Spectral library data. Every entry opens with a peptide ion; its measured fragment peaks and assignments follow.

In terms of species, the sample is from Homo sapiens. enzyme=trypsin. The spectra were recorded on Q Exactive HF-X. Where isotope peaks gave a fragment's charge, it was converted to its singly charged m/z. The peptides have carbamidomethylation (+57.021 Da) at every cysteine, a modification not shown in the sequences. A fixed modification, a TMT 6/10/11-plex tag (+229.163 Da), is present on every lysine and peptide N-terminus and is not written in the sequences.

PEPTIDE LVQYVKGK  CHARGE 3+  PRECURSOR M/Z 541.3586
100.097:2
101.071:4 (imm. Q)
102.055:5
110.071:44
112.087:2
116.071:2
120.081:18
133.043:1
136.076:11 (imm. Y)
143.118:2
155.082:2
155.126:3
156.124:2
157.133:2
158.093:3
158.130:2
158.136:3
159.092:2
167.093:15
169.097:2
173.150:6
175.119:14
175.157:4
176.160:5
186.153:5
188.160:7
195.088:2
200.145:1
201.124:1
215.316:3
216.114:6
228.135:3
229.167:3
230.171:100 (cleaved tag)
247.129:2
248.181:7
249.099:2
273.213:4
301.209:6
301.244:2
313.244:3
315.260:12 (a_1)
329.198:2
329.239:3
330.271:3
344.258:3
369.199:4
376.277:15 (y_1)
386.261:6
391.198:2
414.329:2 (a_2)
422.204:2
433.298:12 (y_2)
447.313:3
448.277:4
473.329:5
475.345:2
487.308:2
537.336:6
562.341:2
570.383:8 (b_3)
600.352:2
632.907:2
633.433:6
651.424:1
685.502:18
725.405:2
732.894:3
785.567:3
790.557:6 (y_3)
832.516:3 (b_5)
883.639:13
889.627:4 (y_4)
895.565:4
1007.604:2
1014.602:2
1023.625:3
1032.653:2
1052.690:6 (y_5)
1122.692:4
1125.701:2
1158.713:2
1163.726:3 (y_6-NH3)
1180.747:8 (y_6)
1189.778:2 (b_6)
1235.776:3
1279.817:11 (y_7)
1307.636:2
1307.811:11
1311.831:5
1313.826:4
1316.711:13
1392.902:5
1446.914:2
1449.922:2
1451.785:2
1464.942:48
1465.772:5
1467.949:17
1479.776:6
Confidence in the match: very strong

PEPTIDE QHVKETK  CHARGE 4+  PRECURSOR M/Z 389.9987
101.071:3 (imm. Q)
102.055:3 (imm. E)
110.072:97 (imm. H)
112.087:7
115.050:10
115.087:4
116.071:3
134.076:2
136.076:7
156.066:2
156.123:2
157.109:2
158.093:8
166.114:19
173.056:3
173.150:4
175.119:31
175.157:2
176.160:3
180.102:2
186.153:4
188.160:3
200.642:4
201.124:13
209.140:4
215.048:7
215.057:3
221.104:2
225.637:15
229.119:3
229.168:2
230.078:3
230.171:100 (cleaved tag)
234.151:69
237.135:3
239.635:2 (b_2-NH3++)
247.197:6
248.148:21 (b_2++)
248.181:5
289.163:8
305.159:2
306.706:4
313.245:5
314.194:4
330.235:13 (a_1)
330.271:5
331.220:23
340.678:15
358.230:60 (b_1)
367.230:6
376.277:50 (y_1)
382.197:20
386.261:18
414.196:8
438.739:28
445.298:6
459.313:4 (y_2-H2O)
467.294:18 (a_2)
470.737:6
475.345:20
477.324:17 (y_2)
478.262:3 (b_2-NH3)
487.309:9
495.289:67 (b_2)
496.253:9
522.845:3 (y_5-H2O++)
528.336:7
556.331:24
559.435:7
581.269:3
587.429:3
588.357:6 (y_3-H2O)
592.285:3
594.357:4 (b_3)
606.367:17 (y_3)
612.404:3
648.369:4
663.321:4
746.359:3
806.501:12
808.513:5
809.511:7
851.539:3
853.437:4
857.459:3
859.454:3
879.536:6
905.569:2
907.574:3
938.527:4
945.615:10 (y_4-H2O)
951.616:11 (b_4)
963.627:79 (y_4)
993.532:3
1010.564:52
1013.574:27
1062.695:24 (y_5)
1167.691:99
1771.083:3
1789.097:2
Confidence in the match: very strong

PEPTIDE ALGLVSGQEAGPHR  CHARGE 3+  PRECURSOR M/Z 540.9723
101.071:14 (imm. Q)
102.055:23 (imm. E)
110.072:24 (imm. H)
112.087:6 (imm. R-NH3)
120.081:5
133.043:4
136.076:14
145.061:10
154.087:5
155.126:4
158.093:8 (y_1-NH3)
162.088:7
173.150:8
175.120:43 (y_1)
176.160:5
180.103:7
186.088:6
186.154:6
187.108:4
188.160:5
195.077:4
205.120:4 (y_3++)
213.088:4
214.380:8
230.171:100 (cleaved tag)
233.630:4 (y_4++)
235.120:5
241.083:6
248.182:5
273.122:5 (internal SGQ)
273.214:6 (a_1)
288.205:5
295.152:4 (y_2-NH3)
301.208:15 (b_1)
312.179:5 (y_2)
313.245:4
317.203:6
330.271:4
354.214:7
363.176:5 (internal AGPH)
367.230:16
376.277:38
392.205:7 (y_3-NH3)
409.232:10 (y_3)
414.293:14 (b_2)
416.235:4
418.251:6
431.218:7
447.314:5
449.227:5 (y_4-NH3)
466.254:25 (y_4)
466.298:8
471.314:91 (b_3)
483.250:4
484.322:17
500.283:5
507.318:8
520.265:4 (y_5-NH3)
528.338:6
531.336:6
537.291:39 (y_5)
556.404:30 (a_4)
584.399:99 (b_4)
590.284:4
614.349:4
615.311:7
618.331:14
630.407:4
635.379:5
648.323:8 (y_6-H2O)
655.475:5 (a_5)
666.334:21 (y_6)
683.468:26 (b_5)
686.374:5
700.910:4
770.500:7 (b_6)
777.370:5 (y_7-NH3)
794.393:5 (y_7)
813.598:4
851.414:5 (y_8)
852.417:7
921.427:5 (y_9-NH3)
925.539:9
927.545:8
938.446:8 (y_9)
939.451:14
987.664:4
1043.691:5
1298.789:7
1305.838:4
1307.783:7
1311.802:6
1313.795:6
1392.871:5
1402.823:12
1463.908:23
1466.915:49
1471.902:5
1557.941:30
1622.036:62
Confidence in the match: very strong

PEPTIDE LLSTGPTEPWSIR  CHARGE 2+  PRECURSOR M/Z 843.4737
101.071:3
102.055:3 (imm. E)
110.071:13
112.087:2 (imm. R-NH3)
115.087:3
116.071:3
120.081:10
125.071:2
133.043:1
136.076:8
141.102:2
155.082:2 (internal GP)
155.126:2
156.124:2
158.093:4 (y_1-NH3)
158.136:2
159.092:4 (imm. W)
169.134:2
171.113:2 (internal PT-CO)
173.129:5 (internal LS-CO)
173.150:7
175.119:31 (y_1)
175.157:3
176.160:5
181.097:3 (internal PT-H2O)
183.150:2
185.093:1
186.153:5
188.160:6
195.113:2
197.129:2
199.108:2 (internal PT)
201.124:4 (internal LS)
226.119:2
229.167:2
229.187:2
230.171:100 (cleaved tag)
238.119:2 (internal TGP-H2O)
241.082:1
248.181:7
256.129:2 (internal TGP)
256.145:7 (internal PW-CO)
271.176:3 (y_2-NH3)
284.140:9 (internal PW)
288.204:4 (y_2)
301.208:3
301.244:5
313.246:2
315.260:26 (a_1)
329.240:7
342.271:2
343.255:43 (b_1)
353.161:4 (internal PWS-H2O)
358.209:4 (y_3-NH3)
371.172:7 (internal PWS)
375.236:4 (y_3)
376.276:8
405.250:2
428.344:4 (a_2)
442.323:3
456.339:18 (b_2)
466.246:2
505.317:2
515.376:2 (a_3)
525.361:2 (b_3-H2O)
529.356:2
543.371:12 (b_3)
616.424:2 (a_4)
626.409:2 (b_4-H2O)
641.342:7 (y_5-NH3)
644.419:6 (b_4)
658.369:32 (y_5)
683.431:2 (b_5-H2O)
701.441:8 (b_5)
705.450:1
735.426:2
789.489:2
881.531:3 (b_7-H2O)
886.511:2
899.541:4 (b_7)
985.511:4 (y_8)
1000.591:4 (a_8)
1010.574:4 (b_8-H2O)
1028.585:12 (b_8)
1042.535:8 (y_9)
1143.582:6 (y_10)
1180.609:1
1230.613:12 (y_11)
1343.698:12 (y_12)
1456.782:4
1464.800:2
1485.792:2
1510.797:3
1527.815:9
1529.822:22
1621.932:6
1641.925:2
1667.933:2
1685.946:39 (precursor)
1700.905:2
Confidence in the match: very strong